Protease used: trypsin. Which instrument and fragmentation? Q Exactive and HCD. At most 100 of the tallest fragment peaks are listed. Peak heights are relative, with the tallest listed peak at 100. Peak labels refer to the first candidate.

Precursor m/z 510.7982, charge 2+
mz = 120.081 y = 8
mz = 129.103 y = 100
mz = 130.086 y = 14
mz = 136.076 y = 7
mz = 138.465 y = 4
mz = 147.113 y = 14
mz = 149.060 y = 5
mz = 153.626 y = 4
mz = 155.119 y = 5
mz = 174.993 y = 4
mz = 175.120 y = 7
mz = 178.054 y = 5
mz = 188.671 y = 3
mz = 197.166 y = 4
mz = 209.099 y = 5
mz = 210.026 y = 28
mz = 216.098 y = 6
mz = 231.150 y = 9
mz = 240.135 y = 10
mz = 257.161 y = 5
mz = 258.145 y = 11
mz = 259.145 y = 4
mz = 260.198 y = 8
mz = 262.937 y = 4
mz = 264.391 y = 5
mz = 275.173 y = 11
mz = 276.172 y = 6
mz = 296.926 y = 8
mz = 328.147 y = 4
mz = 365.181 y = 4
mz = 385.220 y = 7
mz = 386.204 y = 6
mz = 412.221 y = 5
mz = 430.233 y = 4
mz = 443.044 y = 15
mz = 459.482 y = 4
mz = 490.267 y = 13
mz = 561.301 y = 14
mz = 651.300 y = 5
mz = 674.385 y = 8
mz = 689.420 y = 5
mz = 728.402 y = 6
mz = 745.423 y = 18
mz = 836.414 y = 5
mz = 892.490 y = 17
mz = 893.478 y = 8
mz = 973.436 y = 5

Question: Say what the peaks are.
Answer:
- y1, 147.113
- y2, 275.173
- y4, 490.267
- y5, 561.301
- y6, 674.385
- y7, 745.423
- y8, 892.490
- b2, 276.172
- y1-H2O, 129.103
- y1-NH3, 130.086
- y2-NH3, 258.145
- y3-H2O, 385.220
- y3-NH3, 386.204
- b2-NH3, 259.145
- b5-H2O 2+, 257.161
- imm(F), 120.081

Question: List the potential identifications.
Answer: KFALASQQK
Probability correct: 0.90
Other candidates: none